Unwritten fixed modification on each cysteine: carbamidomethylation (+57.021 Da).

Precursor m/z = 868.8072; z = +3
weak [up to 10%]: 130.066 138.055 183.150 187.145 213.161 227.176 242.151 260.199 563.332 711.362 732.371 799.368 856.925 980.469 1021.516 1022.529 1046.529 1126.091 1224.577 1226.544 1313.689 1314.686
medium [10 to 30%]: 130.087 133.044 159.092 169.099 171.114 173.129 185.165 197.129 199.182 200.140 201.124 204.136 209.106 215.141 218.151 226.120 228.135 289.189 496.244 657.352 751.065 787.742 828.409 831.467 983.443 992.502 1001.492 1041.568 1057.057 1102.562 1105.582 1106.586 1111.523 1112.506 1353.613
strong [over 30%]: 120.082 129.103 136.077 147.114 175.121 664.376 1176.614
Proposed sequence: LLQHATTIYLHHAIGDFAEALAAK (high)
Formula: C120H186N32O33 | Calculated monoisotopic mass: 2603.3860 Da | Mass error: +5.3 ppm | Intensity explained: 60% | Bond coverage: 12 of 23 | Order taken from the database: Q3-H4, T7-Y9, L10-H11, G15-L21
Explained peaks: immonium F 120.08 | y1-H2O 129.10 | y1-NH3 130.09 | immonium Y 136.08 | y1 147.11 | internal IG 171.11 | internal TI-CO 187.15 | internal TI-H2O 197.13 | a2 199.18 | y2-H2O 200.14 | y2-NH3 201.12 | internal HA 209.11 | internal TI 215.14 | y2 218.15 | b2 227.18 | internal LQ 242.15 | y3 289.19 | b5 563.33 | y13++ 657.35 | b6 664.38 | y10 992.50 | b9 1041.57 | y20++ 1057.06 | y11 1105.58 | y11 isotope 1106.59 | y12 1176.61 | y13 1313.69 | y13 isotope 1314.69

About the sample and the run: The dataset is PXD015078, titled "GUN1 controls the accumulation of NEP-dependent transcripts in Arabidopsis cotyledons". This one is from Arabidopsis thaliana. Conditions of this sample: strain: Col-0; genotype: wild type; material: seedlings (cotyledons); treatment: lincomycin; time: 6 days after sowing; extract: soluble protein fraction. Proteolysis: trypsin. MS instrument: Q Exactive.